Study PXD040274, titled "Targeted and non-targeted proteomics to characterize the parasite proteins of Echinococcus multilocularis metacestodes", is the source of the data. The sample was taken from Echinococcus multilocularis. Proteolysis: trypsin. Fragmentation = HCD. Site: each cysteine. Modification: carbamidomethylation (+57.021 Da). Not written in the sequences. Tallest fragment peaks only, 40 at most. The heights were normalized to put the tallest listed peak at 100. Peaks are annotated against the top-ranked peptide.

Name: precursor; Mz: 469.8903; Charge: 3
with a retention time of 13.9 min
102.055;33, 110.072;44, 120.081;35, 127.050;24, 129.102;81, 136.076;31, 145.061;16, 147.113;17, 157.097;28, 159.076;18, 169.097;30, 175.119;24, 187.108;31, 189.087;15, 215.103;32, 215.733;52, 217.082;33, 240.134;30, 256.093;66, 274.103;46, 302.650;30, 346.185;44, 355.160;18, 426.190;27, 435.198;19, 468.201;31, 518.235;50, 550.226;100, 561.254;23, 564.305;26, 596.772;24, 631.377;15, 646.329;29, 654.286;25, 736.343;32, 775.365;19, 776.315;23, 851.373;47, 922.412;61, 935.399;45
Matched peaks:
102.055  Imm-E
129.102  a_2
147.113  y_1
157.097  b_2
187.108  y_3-NH3^2
256.093  GSE-H2O internal
274.103  GSE internal
355.160  b_4-H2O
426.190  y_8^2
564.305  y_5
736.343  y_7
851.373  y_8
922.412  y_9
Sequence: VGSEIAN[+0.9840]GDSSKDK
Posterior probability: 90%
Formula: C56H94N16O26
Precursor mass error: -2.4 ppm
Intensity explained: 37%
Bond coverage: 6 of 13
Source protein: long-chain-fatty-acid--CoA ligase (EmuJ_000078800, A0A087VXW2)
Residues: 619-632
Neutral mass: 1406.649 Da